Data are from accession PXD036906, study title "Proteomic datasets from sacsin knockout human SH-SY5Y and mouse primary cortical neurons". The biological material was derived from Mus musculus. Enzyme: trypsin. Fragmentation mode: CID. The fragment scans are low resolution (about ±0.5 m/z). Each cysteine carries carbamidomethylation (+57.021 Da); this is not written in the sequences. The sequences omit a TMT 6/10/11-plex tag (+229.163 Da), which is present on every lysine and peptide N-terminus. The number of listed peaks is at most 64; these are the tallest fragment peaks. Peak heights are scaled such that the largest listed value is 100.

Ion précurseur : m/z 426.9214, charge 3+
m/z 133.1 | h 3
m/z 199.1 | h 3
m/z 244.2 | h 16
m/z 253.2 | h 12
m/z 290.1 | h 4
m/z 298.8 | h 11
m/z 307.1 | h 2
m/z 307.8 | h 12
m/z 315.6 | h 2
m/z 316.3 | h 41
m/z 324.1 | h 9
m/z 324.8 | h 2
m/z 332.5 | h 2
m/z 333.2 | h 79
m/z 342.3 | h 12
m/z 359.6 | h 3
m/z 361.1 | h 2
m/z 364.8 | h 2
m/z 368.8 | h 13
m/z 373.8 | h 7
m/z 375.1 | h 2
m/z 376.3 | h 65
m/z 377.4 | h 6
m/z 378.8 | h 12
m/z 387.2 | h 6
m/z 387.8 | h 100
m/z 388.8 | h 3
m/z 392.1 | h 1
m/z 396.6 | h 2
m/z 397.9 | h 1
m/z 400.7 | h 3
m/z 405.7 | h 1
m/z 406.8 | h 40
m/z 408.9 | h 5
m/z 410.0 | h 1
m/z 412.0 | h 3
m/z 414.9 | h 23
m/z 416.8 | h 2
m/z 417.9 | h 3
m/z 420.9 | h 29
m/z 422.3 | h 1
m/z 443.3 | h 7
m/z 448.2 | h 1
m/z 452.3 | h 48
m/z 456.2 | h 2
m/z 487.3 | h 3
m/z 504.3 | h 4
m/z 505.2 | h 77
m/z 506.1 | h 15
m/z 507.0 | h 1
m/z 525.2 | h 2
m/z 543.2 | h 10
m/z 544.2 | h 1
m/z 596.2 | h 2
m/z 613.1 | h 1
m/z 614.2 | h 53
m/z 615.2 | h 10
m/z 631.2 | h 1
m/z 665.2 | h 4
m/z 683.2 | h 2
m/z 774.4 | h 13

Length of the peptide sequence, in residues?
The peptide has 7 residues.

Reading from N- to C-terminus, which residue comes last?
Residue: lysine (K).

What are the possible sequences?
  ILSACEK, firm

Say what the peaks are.
y1 376.3, y2 505.2, y2++ 253.2, y3 665.2, y3++ 333.2, y4++ 368.8, b2 456.2, b3 543.2, b4 614.2, b4++ 307.8, b5 774.4, b5++ 387.8, b6++ 452.3, y2-H2O 487.3, y4-H2O++ 359.6, b3-H2O 525.2, b4-H2O++ 298.8, b5-H2O++ 378.8, b6-H2O++ 443.3, precursor-H2O+++ 420.9, y1 isotope 377.4, y2 isotope 506.1, b3 isotope 544.2, b4 isotope 615.2

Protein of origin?
Coatomer subunit alpha (Copa, Q8CIE6), residues 1144 to 1150.

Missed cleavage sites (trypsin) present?
There are none.